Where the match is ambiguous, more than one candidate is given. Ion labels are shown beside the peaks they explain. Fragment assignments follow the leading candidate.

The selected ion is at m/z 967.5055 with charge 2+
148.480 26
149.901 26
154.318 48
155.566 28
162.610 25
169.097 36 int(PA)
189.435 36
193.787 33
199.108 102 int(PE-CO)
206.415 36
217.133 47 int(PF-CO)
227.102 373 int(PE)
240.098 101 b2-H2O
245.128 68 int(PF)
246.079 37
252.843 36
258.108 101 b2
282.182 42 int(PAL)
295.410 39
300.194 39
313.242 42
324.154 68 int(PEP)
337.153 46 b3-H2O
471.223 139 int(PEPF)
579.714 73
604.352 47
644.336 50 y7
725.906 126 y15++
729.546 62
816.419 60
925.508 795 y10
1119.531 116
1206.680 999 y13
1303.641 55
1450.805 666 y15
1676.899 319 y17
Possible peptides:
#1 EQPEPFPALPALGSQGPAK (0.90)
PTMs: none | Bonds covered: 5 of 18 | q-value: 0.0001 | Residues the ladder does not order: E1-Q2, P3-E4, P5-F6, P7-L9, P10-L12, G13-K19

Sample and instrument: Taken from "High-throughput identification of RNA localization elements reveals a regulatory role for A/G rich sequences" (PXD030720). The analysed material came from Mus musculus. Recorded for this sample: material: RNA pull-down eluate from differentiated neuronal cell lysate; extract: desthiobiotinylated RNA affinity purification. The protein sample was treated with trypsin for digestion. Spectra from Q Exactive HF. These are deconvoluted peaks, so an ion of higher charge, the precursor included, can appear at its 1+ m/z.